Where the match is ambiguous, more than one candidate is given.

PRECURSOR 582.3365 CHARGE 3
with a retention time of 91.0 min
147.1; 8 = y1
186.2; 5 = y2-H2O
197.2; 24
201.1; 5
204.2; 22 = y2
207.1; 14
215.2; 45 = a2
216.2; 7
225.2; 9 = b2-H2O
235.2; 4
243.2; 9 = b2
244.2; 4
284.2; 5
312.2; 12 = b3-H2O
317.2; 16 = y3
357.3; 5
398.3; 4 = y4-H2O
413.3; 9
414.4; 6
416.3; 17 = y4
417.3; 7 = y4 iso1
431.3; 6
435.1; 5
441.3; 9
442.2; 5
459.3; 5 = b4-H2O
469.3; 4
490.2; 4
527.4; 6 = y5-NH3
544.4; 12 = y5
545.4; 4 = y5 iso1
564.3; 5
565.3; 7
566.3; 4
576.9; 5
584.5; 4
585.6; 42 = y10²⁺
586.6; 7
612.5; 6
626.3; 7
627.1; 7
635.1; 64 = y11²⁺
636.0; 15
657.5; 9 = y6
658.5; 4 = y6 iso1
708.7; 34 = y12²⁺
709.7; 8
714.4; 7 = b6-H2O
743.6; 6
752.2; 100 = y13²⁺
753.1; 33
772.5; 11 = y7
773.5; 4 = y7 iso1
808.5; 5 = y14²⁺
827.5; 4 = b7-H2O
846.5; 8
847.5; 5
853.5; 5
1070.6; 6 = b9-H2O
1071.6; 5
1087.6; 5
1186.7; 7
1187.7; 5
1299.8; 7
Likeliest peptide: ELSFVRLQDLQVLGK, probability 99%
PTMs: none
Elemental formula: C79H133N21O23
Mass error: -0.4 ppm
Explained intensity: 63%
Bond coverage: 12 of 14
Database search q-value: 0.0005

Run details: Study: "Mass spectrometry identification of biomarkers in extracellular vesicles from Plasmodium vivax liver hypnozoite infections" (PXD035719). Conditions of this sample: material: plasma extracellular vesicles. Enzymatic digestion was performed using trypsin. Fragmentation was carried out by HCD, with Orbitrap Fusion Lumos as the instrument. Fragments were measured at unit resolution, so match them within 0.5 m/z.